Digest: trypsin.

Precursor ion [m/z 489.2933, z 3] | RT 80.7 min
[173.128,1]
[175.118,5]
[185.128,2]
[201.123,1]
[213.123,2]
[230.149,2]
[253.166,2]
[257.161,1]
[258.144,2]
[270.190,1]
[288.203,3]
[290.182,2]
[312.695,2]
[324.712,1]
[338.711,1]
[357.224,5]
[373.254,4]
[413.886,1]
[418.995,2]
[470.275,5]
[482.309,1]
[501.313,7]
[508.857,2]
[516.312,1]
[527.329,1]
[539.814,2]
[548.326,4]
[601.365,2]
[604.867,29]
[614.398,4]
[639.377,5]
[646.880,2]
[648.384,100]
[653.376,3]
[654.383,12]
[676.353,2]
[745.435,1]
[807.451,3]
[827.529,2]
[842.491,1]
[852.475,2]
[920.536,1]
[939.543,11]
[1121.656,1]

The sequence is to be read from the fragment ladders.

The precursor appears at m/z 489.2933 with charge 3+; its neutral mass is 1464.858 Da.

y series, C-terminal end first, starting from the mass of water plus a proton (19.018):
y1 175.118: +156.100 = R
y3 373.254: +198.136 = tentatively V + V
y4 501.313: +128.059 = Q
y5 614.398: +113.085 = L/I
y6 745.435: +131.037 = M
y7 842.491: +97.056 = P
y8 939.543: +97.052 = P
Spacing between the final y ion and MH+: 526.32 = residues left unassigned

b series, N-terminal end first, starting from the mass of a proton (1.007):
b2 258.144: +257.137 = a gap consistent with E + K, or R + T
b4 527.329: +269.185 = a gap consistent with L/I + R
b? 852.475: +325.146 = residues left unassigned

Sequence with mass gaps: {257.137}{269.185}PPMLQ{198.136}R. L is written for L/I.

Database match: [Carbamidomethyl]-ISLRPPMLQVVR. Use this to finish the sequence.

- [Carbamidomethyl]-IS: calculated 257.138, observed 257.137
- LR: calculated 269.185, observed 269.185
- VV: calculated 198.137, observed 198.136
Its calculated mass is 1464.860 Da, and the precursor gives 1464.858.

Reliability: 0.85
Assigned peaks: {"y1": 175.118, "y3": 373.254, "y4": 501.313, "y5": 614.398, "y6": 745.435, "y7": 842.491, "y8": 939.543, "y8++": 470.275, "y9++": 548.326, "y10++": 604.867, "y11++": 648.384, "b2": 258.144, "b4": 527.329, "b5++": 312.695, "b7": 852.475, "y2-NH3": 257.161, "y9-NH3++": 539.814, "y11-H2O++": 639.377, "a2": 230.149, "int. SL-CO": 173.128, "int. SL": 201.123, "int. LR": 270.190, "int. SLR": 357.224}